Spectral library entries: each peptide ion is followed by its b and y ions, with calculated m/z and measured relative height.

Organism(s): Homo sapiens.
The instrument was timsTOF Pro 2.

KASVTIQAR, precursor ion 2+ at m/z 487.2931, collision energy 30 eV
287.171(44) b3
588.346(57) y5
687.415(31) y6
728.430(100) b7
774.447(81) y7
845.484(49) y8

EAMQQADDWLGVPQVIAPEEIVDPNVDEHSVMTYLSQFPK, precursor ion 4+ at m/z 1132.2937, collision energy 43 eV
391.234(9) y3
460.186(28) b4
588.245(100) b5
606.325(19) y5
659.282(9) b6
719.409(51) y6
774.309(26) b7
889.336(26) b8
996.480(68) y17^2
1075.415(41) b9
1188.499(9) b10
1224.591(22) y21^2
1245.521(9) b11
1337.639(34) y23^2
1344.589(42) b12
1373.157(18) y24^2
1429.699(17) y25^2
1479.234(17) y26^2
1591.789(64) y28^2

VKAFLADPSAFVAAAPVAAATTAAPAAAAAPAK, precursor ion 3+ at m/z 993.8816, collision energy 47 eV
315.203(55) y3
386.240(99) y4
574.311(54) b11^2
659.364(71) b13^2
670.388(49) y8
694.882(30) b14^2
745.424(26) b7
767.441(97) y9
838.478(22) y10
842.477(100) b8
899.499(31) b19^2
909.515(26) y11
1010.563(12) y12
1111.611(65) y13
1147.615(75) b11
1182.648(29) y14
1253.685(30) y15
1324.722(23) y16
1333.221(11) b30^2
1459.794(33) b15

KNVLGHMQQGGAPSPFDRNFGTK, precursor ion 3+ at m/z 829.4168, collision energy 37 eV
455.298(84) b4
541.275(97) y9^2
611.311(75) b12^2
633.317(49) y11^2
649.378(75) b6
780.419(64) b7
853.916(100) y16^2
987.966(100) y18^2
1016.476(30) y19^2
1073.018(37) y20^2
1081.542(18) y9
1120.045(66) b21^2
1122.553(19) y21^2
1168.575(69) y10
1179.574(15) y22^2
1221.616(54) b12
1265.627(39) y11
1405.700(40) b14

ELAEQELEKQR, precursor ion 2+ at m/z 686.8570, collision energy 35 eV
431.272(100) y3
673.399(44) y5
802.442(18) y6
1059.543(48) y8
1130.580(60) y9

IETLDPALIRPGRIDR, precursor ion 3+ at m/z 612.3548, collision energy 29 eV
243.134(54) b2
344.182(48) b3
435.257(29) y7^2
632.386(70) y11^2
689.899(39) y12^2
746.441(100) y13^2
796.965(78) y14^2
830.973(52) b15^2

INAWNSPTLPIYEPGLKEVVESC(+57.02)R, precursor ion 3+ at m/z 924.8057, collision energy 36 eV
228.134(33) b2
299.171(69) b3
422.182(8) y3
485.251(39) b4
503.753(29) y8^2
551.224(100) y4
599.294(20) b5
637.332(36) y11^2
650.293(10) y5
686.326(74) b6
749.361(34) y6
783.378(55) b7
783.385(8) y13^2
878.404(42) y7
888.453(26) y15^2
944.995(35) y16^2
948.007(56) b17^2
997.510(9) b9
1006.499(16) y8
1044.046(70) y18^2
1087.562(50) y19^2
1144.583(43) y20^2
1237.623(53) y21^2
1273.141(20) y22^2
1273.657(18) y11
1370.710(8) b12
1402.699(37) y12

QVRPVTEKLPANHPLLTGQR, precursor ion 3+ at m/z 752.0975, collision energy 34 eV
384.235(39) b3
469.775(61) b8^2
518.288(38) y9^2
526.317(87) b9^2
574.843(41) b10^2
602.333(100) y11^2
610.362(37) b11^2
658.875(27) y12^2
687.415(22) y6
735.912(15) b13^2
784.468(54) y7
936.029(10) y17^2
938.542(39) b8
1035.569(28) y9
1203.659(49) y11

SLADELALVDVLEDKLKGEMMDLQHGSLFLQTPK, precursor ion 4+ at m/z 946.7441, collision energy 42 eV
272.160(72) b3
345.213(37) y3
387.187(100) b4
473.272(24) y4
516.230(40) b5
564.314(84) y10^2
629.314(34) b6
684.885(33) y12^2
700.351(46) b7
813.435(68) b8
912.504(60) b9
933.540(52) y8
966.471(59) y17^2
990.562(47) y9
1127.621(97) y10
1151.089(45) b21^2
1208.603(45) b22^2
1208.622(11) y21^2
1265.145(25) b23^2
1329.685(11) y23^2
1379.219(24) y24^2
1486.267(24) y26^2